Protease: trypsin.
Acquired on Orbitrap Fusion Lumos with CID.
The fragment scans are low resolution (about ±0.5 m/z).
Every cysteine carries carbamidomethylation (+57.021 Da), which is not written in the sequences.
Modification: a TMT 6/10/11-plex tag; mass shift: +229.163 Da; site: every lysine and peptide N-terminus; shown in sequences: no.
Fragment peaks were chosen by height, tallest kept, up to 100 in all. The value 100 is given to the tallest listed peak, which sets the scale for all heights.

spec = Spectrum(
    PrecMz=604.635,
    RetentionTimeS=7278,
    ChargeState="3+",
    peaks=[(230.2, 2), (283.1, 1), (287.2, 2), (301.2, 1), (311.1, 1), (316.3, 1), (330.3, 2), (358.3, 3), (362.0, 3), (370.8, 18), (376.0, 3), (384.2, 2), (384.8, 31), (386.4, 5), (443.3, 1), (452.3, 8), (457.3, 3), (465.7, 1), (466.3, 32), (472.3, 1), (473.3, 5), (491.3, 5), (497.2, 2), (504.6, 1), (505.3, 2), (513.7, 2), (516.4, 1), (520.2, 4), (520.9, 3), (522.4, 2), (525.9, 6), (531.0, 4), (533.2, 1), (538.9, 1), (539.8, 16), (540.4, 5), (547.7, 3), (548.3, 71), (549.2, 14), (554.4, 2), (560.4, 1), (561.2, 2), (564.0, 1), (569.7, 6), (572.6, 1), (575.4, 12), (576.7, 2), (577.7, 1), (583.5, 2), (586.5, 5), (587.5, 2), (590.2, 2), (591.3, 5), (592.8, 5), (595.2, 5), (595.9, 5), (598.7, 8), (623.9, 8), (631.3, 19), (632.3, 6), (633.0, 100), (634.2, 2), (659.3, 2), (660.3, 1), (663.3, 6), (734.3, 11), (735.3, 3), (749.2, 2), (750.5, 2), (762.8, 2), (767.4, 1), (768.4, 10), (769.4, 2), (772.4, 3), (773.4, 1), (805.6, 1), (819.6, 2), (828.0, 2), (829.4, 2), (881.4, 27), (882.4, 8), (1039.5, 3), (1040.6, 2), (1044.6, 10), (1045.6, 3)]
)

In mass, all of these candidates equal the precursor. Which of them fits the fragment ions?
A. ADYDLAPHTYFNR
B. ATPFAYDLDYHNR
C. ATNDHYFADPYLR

Answer: C

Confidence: 99%
Ions assigned: b5^2 at 384.8 | b6^2 at 466.3 | b7^2 at 539.8 | y4 at 548.3 | y4 isotope at 549.2 | b8^2 at 575.4 | y9^2 at 591.3 | parent-18^3 at 598.7 | b9-18^2 at 623.9 | b4 at 631.3 | b4 isotope at 632.3 | b9^2 at 633.0 | y5 at 663.3 | y6 at 734.3 | y6 isotope at 735.3 | b5 at 768.4 | b5 isotope at 769.4 | y7 at 881.4 | y7 isotope at 882.4 | y8 at 1044.6 | y8 isotope at 1045.6